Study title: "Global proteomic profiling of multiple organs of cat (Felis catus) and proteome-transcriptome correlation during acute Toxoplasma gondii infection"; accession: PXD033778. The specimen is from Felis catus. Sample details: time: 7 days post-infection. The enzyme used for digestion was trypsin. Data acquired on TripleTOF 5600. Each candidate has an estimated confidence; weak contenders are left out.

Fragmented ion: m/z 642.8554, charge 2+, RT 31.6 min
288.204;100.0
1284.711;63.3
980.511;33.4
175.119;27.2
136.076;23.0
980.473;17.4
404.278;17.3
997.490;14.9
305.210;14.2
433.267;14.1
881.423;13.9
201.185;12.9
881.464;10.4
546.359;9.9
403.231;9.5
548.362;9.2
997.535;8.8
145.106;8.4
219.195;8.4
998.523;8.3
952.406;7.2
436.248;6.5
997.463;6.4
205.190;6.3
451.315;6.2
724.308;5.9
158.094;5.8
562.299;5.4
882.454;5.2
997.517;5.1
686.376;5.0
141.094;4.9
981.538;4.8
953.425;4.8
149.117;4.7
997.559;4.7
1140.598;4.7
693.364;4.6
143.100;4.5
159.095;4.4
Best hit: (itraq8)-VYSLDDIR [high]
Elemental formula: C50[13C]7H93N14[15N]O18; Precursor error: -5.1 ppm; Share of listed intensity explained: 47%; Bonds covered: 4 of 7; Organism: Felis catus
Peak assignments: 175.119 [y1+] | 288.204 [y2+] | 403.231 [y3+] | 404.278 [b1+] | 997.517 [b6+] | 158.094 [y1-NH3+] | 1284.711 [precursor+] | 136.076 [Y immonium]